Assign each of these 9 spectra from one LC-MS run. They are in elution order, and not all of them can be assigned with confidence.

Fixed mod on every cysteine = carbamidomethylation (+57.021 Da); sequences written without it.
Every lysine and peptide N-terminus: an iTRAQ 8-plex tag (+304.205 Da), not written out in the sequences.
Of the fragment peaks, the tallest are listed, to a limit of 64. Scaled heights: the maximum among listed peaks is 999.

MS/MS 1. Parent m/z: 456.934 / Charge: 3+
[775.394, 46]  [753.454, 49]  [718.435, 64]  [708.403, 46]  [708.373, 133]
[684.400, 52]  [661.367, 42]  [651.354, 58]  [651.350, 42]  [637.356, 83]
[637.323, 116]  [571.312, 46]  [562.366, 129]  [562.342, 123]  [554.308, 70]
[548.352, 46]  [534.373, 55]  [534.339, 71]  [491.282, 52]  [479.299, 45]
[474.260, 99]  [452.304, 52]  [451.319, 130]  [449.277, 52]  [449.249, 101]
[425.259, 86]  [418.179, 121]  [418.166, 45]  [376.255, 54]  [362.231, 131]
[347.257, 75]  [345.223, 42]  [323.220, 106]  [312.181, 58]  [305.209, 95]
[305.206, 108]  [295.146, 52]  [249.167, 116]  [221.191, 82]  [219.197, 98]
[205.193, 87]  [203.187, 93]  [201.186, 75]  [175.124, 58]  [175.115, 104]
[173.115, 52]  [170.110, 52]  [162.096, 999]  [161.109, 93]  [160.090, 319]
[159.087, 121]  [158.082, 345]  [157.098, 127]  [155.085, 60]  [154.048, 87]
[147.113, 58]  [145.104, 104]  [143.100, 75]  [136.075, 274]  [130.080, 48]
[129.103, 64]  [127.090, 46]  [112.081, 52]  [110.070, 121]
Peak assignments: 110.070 immonium H; 295.146 y2-NH3; 305.209 cleaved tag; 425.259 y3; 562.342 b3; 651.354 y5; 708.373 y6; 718.435 b5
Proposed peptide: SGLVGPELHR (90%)

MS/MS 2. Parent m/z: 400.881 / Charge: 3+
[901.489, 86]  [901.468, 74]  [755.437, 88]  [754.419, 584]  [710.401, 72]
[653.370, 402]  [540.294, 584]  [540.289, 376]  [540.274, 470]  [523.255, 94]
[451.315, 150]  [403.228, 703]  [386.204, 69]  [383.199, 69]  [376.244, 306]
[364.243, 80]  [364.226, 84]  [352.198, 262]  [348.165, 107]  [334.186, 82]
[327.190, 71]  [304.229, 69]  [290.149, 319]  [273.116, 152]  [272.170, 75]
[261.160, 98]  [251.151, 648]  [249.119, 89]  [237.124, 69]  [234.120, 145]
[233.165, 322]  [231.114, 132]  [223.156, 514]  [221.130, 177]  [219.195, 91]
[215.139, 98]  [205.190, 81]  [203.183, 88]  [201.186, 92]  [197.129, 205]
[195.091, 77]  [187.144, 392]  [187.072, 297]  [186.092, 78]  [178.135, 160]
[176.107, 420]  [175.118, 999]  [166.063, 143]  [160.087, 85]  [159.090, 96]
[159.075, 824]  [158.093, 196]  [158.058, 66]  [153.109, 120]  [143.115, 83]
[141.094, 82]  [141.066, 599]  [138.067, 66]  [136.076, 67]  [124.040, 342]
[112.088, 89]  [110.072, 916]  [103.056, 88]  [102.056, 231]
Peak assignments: no ion series assigned
Proposed peptide: not identified

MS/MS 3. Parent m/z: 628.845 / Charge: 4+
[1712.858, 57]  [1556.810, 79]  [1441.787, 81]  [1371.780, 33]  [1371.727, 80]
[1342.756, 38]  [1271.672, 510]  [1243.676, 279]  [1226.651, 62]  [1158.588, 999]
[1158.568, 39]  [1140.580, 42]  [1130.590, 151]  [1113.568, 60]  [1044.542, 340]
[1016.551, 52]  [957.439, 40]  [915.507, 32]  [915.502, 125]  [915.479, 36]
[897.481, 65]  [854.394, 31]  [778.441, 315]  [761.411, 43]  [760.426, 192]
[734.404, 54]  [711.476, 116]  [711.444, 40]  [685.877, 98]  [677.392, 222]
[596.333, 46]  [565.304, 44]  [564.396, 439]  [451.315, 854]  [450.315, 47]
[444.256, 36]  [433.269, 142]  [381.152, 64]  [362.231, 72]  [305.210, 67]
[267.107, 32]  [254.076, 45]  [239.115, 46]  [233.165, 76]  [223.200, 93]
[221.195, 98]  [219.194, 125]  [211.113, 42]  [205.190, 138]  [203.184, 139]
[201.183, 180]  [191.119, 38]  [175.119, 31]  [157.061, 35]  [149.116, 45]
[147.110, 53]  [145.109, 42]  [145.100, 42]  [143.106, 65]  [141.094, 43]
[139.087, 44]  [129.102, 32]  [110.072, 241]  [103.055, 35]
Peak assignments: no ion series assigned
Proposed peptide: not identified

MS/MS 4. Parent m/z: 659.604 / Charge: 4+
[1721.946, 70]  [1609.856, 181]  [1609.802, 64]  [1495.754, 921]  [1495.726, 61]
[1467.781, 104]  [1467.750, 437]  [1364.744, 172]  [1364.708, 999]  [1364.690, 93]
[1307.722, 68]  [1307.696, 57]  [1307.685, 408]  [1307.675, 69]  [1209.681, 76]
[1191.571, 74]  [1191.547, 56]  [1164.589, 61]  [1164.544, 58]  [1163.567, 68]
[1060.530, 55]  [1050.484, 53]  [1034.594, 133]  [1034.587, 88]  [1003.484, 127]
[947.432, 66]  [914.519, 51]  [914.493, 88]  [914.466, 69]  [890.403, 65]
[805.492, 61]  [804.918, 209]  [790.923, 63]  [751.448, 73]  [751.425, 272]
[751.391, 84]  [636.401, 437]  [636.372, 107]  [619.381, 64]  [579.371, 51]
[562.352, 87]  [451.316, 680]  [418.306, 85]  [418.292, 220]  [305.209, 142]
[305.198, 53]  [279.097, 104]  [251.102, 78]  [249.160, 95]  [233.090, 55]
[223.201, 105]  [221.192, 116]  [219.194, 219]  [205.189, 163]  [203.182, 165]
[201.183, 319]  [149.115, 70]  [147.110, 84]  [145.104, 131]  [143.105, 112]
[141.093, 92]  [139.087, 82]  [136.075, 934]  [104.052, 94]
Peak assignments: no ion series assigned
Proposed peptide: no peptide assigned

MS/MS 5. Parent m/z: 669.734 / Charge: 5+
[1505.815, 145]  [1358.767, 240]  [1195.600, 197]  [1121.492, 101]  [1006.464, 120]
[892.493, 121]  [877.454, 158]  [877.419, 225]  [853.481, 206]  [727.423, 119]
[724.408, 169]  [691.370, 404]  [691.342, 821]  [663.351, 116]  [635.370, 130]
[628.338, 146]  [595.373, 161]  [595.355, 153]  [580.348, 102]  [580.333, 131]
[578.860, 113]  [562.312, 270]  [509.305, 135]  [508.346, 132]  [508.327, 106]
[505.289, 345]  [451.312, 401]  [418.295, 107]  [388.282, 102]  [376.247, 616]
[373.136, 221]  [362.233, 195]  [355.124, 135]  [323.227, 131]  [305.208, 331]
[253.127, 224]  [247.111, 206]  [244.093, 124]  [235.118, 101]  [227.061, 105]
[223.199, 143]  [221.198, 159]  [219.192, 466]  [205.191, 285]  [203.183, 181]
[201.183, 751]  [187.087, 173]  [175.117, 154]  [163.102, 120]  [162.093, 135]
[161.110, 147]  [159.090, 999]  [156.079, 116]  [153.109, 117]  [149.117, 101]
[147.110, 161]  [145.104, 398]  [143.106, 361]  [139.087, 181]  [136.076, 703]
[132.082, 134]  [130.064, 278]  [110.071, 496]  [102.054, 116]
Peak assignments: no ion series assigned
Proposed peptide: no confident match

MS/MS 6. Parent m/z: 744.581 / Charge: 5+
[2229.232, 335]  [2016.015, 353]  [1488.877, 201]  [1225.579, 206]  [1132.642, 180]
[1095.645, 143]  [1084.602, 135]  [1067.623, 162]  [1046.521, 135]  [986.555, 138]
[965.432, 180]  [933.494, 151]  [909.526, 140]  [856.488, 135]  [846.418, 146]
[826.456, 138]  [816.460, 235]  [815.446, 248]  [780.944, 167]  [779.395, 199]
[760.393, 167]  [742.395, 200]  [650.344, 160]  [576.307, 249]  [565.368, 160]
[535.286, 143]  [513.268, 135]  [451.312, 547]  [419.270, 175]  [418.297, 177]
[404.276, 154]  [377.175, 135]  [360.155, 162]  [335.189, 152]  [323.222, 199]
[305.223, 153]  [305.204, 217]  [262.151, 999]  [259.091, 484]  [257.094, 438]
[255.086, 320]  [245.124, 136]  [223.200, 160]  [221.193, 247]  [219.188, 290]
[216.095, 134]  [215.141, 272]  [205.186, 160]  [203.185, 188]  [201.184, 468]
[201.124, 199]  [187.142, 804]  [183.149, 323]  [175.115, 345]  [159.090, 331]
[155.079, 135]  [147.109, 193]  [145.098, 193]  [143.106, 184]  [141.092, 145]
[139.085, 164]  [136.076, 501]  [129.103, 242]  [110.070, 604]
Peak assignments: no ion series assigned
Proposed peptide: no peptide assigned

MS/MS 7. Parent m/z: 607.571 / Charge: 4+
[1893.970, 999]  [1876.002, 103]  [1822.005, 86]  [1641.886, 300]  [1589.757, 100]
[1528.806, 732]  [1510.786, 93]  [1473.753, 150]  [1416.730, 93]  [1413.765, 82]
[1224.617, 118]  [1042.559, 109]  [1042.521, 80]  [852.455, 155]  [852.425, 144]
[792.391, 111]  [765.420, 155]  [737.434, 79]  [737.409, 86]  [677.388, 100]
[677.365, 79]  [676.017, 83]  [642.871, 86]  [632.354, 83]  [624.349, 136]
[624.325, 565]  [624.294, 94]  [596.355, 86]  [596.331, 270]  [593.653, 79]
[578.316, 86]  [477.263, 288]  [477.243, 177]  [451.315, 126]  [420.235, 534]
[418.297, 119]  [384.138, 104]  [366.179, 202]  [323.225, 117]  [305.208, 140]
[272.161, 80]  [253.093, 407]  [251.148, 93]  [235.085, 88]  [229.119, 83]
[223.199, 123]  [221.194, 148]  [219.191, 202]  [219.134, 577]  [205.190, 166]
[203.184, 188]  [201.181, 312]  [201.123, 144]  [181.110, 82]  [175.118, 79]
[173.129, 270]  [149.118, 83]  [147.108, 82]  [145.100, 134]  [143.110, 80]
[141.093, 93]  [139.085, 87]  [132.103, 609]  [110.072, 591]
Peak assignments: no ion series assigned
Proposed peptide: unknown

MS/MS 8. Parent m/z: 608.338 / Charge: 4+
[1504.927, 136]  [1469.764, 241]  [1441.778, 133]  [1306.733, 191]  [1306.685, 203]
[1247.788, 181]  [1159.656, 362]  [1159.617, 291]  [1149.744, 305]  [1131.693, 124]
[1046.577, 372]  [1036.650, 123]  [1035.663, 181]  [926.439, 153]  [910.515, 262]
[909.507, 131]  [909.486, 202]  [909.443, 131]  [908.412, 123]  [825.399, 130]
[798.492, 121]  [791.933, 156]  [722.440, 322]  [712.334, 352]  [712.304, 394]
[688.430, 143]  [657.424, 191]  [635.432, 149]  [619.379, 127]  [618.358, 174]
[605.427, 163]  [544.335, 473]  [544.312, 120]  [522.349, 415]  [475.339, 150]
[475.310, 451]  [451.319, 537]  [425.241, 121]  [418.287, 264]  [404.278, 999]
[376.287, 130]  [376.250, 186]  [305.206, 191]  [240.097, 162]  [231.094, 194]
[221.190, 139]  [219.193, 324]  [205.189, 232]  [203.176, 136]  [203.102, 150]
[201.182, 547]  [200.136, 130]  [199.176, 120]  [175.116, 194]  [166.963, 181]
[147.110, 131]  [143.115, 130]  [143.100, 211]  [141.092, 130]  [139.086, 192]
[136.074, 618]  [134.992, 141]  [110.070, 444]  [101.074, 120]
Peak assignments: no ion series assigned
Proposed peptide: no confident match

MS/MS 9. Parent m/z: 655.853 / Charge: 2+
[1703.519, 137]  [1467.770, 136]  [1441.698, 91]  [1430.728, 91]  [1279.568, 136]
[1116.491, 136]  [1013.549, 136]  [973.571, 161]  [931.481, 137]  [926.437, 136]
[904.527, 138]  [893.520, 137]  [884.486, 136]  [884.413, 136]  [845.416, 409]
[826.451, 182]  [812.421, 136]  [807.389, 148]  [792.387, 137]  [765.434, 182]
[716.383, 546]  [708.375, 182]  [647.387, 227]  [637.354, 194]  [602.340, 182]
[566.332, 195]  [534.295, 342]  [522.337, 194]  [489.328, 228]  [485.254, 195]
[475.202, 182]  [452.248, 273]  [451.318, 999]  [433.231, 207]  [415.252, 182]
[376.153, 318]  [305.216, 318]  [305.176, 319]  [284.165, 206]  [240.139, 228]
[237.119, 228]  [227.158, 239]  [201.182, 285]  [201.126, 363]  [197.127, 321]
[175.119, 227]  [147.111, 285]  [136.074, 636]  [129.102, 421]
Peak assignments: no ion series assigned
Proposed peptide: unassigned

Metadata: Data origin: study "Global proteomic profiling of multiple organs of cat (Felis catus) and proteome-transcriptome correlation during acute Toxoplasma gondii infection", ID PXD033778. Source organism: Felis catus. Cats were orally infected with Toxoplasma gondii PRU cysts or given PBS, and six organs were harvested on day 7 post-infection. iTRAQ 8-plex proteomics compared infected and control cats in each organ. Experimental condition: time: 7 days post-infection. The peptides result from digestion with trypsin. Spectra from TripleTOF 5600.